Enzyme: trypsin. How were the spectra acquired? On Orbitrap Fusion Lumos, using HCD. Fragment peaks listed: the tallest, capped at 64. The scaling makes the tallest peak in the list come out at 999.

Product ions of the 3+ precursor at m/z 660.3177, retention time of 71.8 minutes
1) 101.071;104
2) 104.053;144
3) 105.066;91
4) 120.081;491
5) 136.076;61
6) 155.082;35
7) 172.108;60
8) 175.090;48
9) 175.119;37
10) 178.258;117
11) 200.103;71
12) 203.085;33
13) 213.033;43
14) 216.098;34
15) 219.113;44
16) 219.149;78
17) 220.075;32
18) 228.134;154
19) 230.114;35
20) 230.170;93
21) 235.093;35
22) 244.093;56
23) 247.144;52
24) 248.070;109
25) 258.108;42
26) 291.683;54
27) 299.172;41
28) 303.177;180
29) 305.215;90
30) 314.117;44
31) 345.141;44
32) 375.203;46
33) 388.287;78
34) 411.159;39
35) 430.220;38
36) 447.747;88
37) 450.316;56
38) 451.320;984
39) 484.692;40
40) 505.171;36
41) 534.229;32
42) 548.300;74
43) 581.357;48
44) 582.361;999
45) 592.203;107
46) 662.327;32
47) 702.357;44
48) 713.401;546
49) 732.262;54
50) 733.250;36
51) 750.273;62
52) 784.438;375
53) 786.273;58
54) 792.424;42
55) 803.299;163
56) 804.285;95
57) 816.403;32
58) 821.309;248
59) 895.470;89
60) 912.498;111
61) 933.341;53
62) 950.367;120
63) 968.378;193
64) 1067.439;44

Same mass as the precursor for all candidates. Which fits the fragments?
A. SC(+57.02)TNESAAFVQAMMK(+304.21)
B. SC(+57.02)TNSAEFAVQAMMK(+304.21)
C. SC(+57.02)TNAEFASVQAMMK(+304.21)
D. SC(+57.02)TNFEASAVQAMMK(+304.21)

Candidate A. Count of matched b and y ions: 12 for A, 10 for B, 9 for C and 9 for D.

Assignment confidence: 99%
Ions assigned: y1 (451.320); y2 (582.361); y2 2+ (291.683); y3 (713.401); y4 (784.438); y5 (912.498); b2 (248.070); b5 (592.203); b7 (750.273); b8 (821.309); b9 (968.378); b10 (1067.439); y5-NH3 (895.470); b7-H2O (732.262); b7-NH3 (733.250); b8-H2O (803.299); b8-NH3 (804.285); b9-H2O (950.367); a2 (220.075); QA-CO internal (172.108); AM-CO internal (175.090); QA internal (200.103); AM internal (203.085); TN internal (216.098); AF internal (219.113); FV-CO internal (219.149); VQ internal (228.134); SAA internal (230.114); NE internal (244.093); FV internal (247.144); VQA internal (299.172); TNE internal (345.141); FVQ internal (375.203); C(+57.02)TNE internal (505.171); imm(Q) (101.071); imm(M) (104.053); imm(F) (120.081); intact tag (305.215)